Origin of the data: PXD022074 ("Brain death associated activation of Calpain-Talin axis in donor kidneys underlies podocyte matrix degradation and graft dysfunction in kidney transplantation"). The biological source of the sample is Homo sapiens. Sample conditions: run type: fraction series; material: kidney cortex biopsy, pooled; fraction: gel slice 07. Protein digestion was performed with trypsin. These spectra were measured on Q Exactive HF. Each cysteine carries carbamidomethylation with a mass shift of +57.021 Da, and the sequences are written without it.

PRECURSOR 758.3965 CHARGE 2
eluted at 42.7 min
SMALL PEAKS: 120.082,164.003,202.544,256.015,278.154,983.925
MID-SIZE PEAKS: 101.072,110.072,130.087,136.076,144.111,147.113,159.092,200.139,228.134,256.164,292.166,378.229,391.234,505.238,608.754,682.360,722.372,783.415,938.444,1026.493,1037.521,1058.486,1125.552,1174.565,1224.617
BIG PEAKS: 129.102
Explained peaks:
mz,ion
147.113,y1 +K
278.154,y2 +M
682.360,y5 +YQI
783.415,y6 +T
1026.493,y8 +QD
1224.617,y10 +VV
292.166,b2 +YK
391.234,b3 +V
1125.552,b9
129.102,y1-H2O
130.087,y1-NH3
505.238,y8-NH3^2+
200.139,int(VQ-CO)
228.134,int(VQ)
101.072,Q immonium
136.076,Y immonium
Assignment: YKVVQDTYQIMK
Confidence: very strong
Modified residues: none
Explained intensity: 71%
Backbone bonds with an ion: 8 of 11
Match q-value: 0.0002
Taxon: Homo sapiens
Measured neutral mass: 1514.778 Da